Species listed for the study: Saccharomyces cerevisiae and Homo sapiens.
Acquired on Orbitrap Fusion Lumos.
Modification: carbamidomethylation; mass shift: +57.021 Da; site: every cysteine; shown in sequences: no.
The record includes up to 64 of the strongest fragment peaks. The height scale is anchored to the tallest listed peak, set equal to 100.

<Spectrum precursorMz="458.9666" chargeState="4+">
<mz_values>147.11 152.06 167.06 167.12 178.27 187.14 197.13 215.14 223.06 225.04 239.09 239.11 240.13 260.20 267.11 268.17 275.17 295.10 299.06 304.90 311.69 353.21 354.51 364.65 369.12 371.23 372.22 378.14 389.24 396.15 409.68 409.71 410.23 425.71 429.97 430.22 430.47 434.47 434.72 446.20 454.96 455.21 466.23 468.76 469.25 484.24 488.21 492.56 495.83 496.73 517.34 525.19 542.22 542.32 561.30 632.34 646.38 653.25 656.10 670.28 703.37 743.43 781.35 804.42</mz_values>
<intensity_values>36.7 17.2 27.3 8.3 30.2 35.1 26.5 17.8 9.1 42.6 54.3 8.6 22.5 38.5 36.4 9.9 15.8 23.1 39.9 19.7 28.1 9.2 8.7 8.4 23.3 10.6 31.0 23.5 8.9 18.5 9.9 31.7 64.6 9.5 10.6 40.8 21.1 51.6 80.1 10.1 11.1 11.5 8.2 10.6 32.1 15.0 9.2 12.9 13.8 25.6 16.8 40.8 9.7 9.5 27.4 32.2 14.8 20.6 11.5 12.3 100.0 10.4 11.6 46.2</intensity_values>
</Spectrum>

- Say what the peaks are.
  147.11 → y1 +K
260.20 → y2 +I
389.24 → y3 +E
517.34 → y4 +K
646.38 → y5 +E
743.43 → y6 +P
372.22 → y6++
267.11 → b2 +HE
396.15 → b3 +E
525.19 → b4 +E
653.25 → b5 +Q
781.35 → b6 +K
455.21 → b7++ +Q
371.23 → y3-H2O
378.14 → b3-H2O
446.20 → b7-H2O++
496.73 → b8-H3PO4++
239.11 → a2
434.47 → p-H3PO4++++
484.24 → int PEKE
434.72 → p-H3PO4++++ isotope

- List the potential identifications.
  HEEEQKQT[+79.9663]PEKEIK
Reliability: almost certain

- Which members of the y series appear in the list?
  y1, y2, y3, y4, y5 and y6.

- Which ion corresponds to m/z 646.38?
  Peak m/z 646.38 -> y5: the last 5 residues (EKEIK), charge 1+.

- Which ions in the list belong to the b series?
  b2, b3, b4, b5, b6 and b7.